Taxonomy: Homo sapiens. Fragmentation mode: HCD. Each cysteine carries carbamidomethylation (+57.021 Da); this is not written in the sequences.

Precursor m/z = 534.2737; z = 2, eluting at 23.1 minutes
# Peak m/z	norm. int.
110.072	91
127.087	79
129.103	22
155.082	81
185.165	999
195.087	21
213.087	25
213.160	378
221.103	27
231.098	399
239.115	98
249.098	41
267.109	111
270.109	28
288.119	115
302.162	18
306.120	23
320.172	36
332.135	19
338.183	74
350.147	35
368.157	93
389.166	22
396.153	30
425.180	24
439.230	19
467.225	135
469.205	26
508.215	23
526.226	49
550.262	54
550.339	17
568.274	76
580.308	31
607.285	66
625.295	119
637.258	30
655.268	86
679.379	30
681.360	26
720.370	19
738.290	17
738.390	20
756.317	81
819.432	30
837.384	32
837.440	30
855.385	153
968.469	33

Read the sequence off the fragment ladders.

For the precursor at m/z 534.2737 in charge state 2+, the neutral mass is 1066.533 Da.

y ladder (C-terminus first), start = water + proton (19.018):
y2 231.098: +212.080 = tentatively D + P, order unknown
y3 288.119: +57.021 = G
y4 389.166: +101.047 = T
y6 655.268: +266.102 = tentatively E + H, order unknown
y7 756.317: +101.049 = T
y8 855.385: +99.068 = V
y9 968.469: +113.084 = L/I
Step from the last y ion to MH+: 99.07 = V

b series | from N-terminus | start H+ (1.007):
b2 213.160: +212.153 = tentatively L/I + V, order unknown
b(n) 550.339: +337.179 = a stretch that the mass alone does not identify
b(n) 679.379: +129.040 = E
b(n) 837.440: +158.061 = tentatively A + S, or G + T, order unknown
Step from the last b ion to MH+ less water: 212.09 = tentatively D + P, order unknown

Joining the ladders at b 550.339 and y 655.268: 137.06 = H

Reading, N- to C-terminus: VLVTHETG{212.080} (unresolved stretches are given as masses). Read L as L or I.

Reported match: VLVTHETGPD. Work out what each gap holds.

Gap 212.080 -> PD (212.080)
Peptide mass: 1066.529 Da (calculated).

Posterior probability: 99%
Peak identities:
110.072 imm(H)
127.087 internal GP-CO
155.082 internal GP
185.165 a2
213.087 y2-H2O
213.160 b2
221.103 internal TH-H2O
231.098 y2
239.115 internal TH
249.098 internal HE-H2O
267.109 internal HE
270.109 y3-H2O
288.119 y3
320.172 internal VTH-H2O
338.183 internal VTH
350.147 internal THE-H2O
368.157 internal THE
389.166 y4
425.180 internal HETG
467.225 internal VTHE
469.205 internal THET
550.339 b5
637.258 y6-H2O
655.268 y6
679.379 b6
756.317 y7
819.432 b8-H2O
837.440 b8
855.385 y8
968.469 y9